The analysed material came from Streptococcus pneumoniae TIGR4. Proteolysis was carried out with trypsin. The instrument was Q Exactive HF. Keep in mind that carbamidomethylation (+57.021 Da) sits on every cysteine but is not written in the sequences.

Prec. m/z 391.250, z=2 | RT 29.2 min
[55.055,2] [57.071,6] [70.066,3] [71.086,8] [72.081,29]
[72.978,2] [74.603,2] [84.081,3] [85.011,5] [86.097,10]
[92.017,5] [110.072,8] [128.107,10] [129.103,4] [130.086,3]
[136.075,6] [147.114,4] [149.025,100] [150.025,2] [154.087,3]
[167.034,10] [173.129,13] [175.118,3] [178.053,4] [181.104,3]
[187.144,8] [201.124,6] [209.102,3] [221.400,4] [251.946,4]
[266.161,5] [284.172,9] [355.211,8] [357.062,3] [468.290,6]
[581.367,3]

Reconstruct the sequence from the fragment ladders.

Precursor (2+) at m/z 391.250: neutral mass 780.485 Da.

With water plus a proton (19.018) as the starting point, the y ladder from the C-terminus reads:
y1 147.114: +128.096 = K
y2 284.172: +137.058 = H
y3 355.211: +71.039 = A
y4 468.290: +113.079 = L/I
y5 581.367: +113.077 = L/I
Subtract the last y ion from the whole peptide (MH+): 200.13 = a gap that could be L/I + S, or T + V

These singly charged ions give only part of the sequence: [gap 200.13]LLAHK. L is written for L/I.

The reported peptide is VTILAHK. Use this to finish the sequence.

Gap 200.13 -> VT (200.116)
Peptide mass: 780.486 Da (calculated).

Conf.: 99%
Annotated peaks:
* 72.081 = V immonium
* 84.081 = K-NH3 immonium
* 86.097 = L/I immonium
* 110.072 = H immonium
* 129.103 = y1-H2O
* 130.086 = y1-NH3
* 147.114 = y1
* 173.129 = a2
* 201.124 = b2
* 266.161 = y2-H2O
* 284.172 = y2
* 355.211 = y3
* 468.290 = y4
* 581.367 = y5